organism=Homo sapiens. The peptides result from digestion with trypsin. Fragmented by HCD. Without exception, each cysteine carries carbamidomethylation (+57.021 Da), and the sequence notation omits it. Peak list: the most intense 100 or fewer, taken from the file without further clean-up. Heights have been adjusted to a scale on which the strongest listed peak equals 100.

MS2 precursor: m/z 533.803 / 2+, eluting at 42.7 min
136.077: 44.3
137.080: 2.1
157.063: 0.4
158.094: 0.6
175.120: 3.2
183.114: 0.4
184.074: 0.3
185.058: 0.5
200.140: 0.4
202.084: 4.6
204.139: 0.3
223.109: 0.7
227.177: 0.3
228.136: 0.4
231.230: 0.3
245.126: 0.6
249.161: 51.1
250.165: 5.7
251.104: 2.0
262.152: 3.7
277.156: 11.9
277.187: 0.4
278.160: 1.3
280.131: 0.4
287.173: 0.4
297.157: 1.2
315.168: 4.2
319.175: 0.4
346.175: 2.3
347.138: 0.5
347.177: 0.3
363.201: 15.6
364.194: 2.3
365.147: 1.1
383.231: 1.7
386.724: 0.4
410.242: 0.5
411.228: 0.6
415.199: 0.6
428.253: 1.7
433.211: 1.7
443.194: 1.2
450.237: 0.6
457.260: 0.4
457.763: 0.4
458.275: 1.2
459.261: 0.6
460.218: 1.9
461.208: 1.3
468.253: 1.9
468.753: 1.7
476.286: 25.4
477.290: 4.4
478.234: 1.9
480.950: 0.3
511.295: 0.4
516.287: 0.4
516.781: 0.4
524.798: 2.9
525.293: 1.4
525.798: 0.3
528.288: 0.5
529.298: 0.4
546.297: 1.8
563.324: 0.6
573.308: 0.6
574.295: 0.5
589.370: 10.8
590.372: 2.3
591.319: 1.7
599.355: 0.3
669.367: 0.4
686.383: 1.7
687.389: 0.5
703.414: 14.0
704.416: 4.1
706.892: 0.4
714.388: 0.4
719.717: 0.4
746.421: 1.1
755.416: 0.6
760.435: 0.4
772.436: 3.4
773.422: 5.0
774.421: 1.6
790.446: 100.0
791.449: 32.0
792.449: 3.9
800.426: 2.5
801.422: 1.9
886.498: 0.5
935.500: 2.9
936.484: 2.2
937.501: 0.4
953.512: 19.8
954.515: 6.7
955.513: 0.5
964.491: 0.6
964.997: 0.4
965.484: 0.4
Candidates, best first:
1. LYSNLLTSR: 99%
Chemical formula: C47H79N13O15; Protein: Semaphorin-6D (SEMA6D, Q8NFY4); Species: Homo sapiens; Measured neutral mass: 1065.591 Da; Residues the ladder does not order: none
Identified fragments:
175.120 y1
262.152 y2
363.201 y3
476.286 y4
589.370 y5
703.414 y6
790.446 y7
953.512 y8
277.156 b2
478.234 b4
591.319 b5
158.094 y1-NH3
245.126 y2-NH3
458.275 y4-H2O
459.261 y4-NH3
772.436 y7-H2O
773.422 y7-NH3
386.724 y7-H2O²⁺
935.500 y8-H2O
936.484 y8-NH3
468.253 y8-H2O²⁺
346.175 b3-H2O
460.218 b4-H2O
461.208 b4-NH3
573.308 b5-H2O
574.295 b5-NH3
249.161 a2
450.237 a4
563.324 a5
524.798 precursor-H2O²⁺
525.293 precursor-NH3²⁺
184.074 internal SN-H2O
200.140 internal NL-CO
202.084 internal SN
223.109 internal YS-CO
227.177 internal LL
228.136 internal NL
251.104 internal YS
297.157 internal SNL-H2O
315.168 internal SNL
347.138 internal YSN-H2O
365.147 internal YSN
428.253 internal SNLL
136.077 immonium Y
137.080 immonium Y+i
250.165 a2+i
278.160 b2+i
347.177 b3-H2O+i
468.753 y8-H2O²⁺+i
477.290 y4+i
525.798 precursor-NH3²⁺+i
590.372 y5+i
704.416 y6+i
774.421 y7-NH3+i
791.449 y7+i
792.449 y7+2i
954.515 y8+i
955.513 y8+2i